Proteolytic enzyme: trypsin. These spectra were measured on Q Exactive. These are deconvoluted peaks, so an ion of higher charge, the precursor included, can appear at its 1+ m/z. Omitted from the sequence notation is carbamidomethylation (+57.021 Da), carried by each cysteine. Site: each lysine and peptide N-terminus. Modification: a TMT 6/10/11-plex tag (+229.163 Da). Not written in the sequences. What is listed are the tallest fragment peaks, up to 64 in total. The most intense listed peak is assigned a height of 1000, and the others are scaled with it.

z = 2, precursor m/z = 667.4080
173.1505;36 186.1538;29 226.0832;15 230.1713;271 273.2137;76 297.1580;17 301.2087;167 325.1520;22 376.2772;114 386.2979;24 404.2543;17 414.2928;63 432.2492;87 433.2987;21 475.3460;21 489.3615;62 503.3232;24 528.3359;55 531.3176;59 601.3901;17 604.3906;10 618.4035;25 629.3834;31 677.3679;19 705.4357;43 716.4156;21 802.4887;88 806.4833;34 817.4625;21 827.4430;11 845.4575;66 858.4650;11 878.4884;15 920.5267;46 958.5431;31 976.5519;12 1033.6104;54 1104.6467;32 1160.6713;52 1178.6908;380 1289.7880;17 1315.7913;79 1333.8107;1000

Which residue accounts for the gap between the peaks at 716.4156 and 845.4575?
The separation is 129.0419, consistent with glutamate (E) at residue mass 129.0426.

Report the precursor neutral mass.
1332.801 Da, found by subtracting 1.00728 from the m/z and multiplying the difference by 2.

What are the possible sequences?
ALNTSELK (99%)

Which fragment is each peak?
230.1713 = whole tag; 273.2137 = a1; 301.2087 = b1; 376.2772 = y1; 386.2979 = a2; 414.2928 = b2; 489.3615 = y2; 528.3359 = b3; 601.3901 = a4; 618.4035 = y3; 629.3834 = b4; 705.4357 = y4; 716.4156 = b5; 806.4833 = y5; 817.4625 = a6; 827.4430 = b6-H2O; 845.4575 = b6; 920.5267 = y6; 958.5431 = b7; 1033.6104 = y7; 1333.8107 = precursor

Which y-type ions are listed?
y1, y2, y3, y4, y5, y6 and y7.

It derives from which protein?
Probable extra-cytoplasmic solute receptor (H16_A2980, Q0K7G5), residues 289 to 296.

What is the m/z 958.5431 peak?
The peak at m/z 958.5431 is b7: the first 7 residues (ALNTSEL), charge 1+.

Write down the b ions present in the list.
b1, b2, b3, b4, b5, b6 and b7.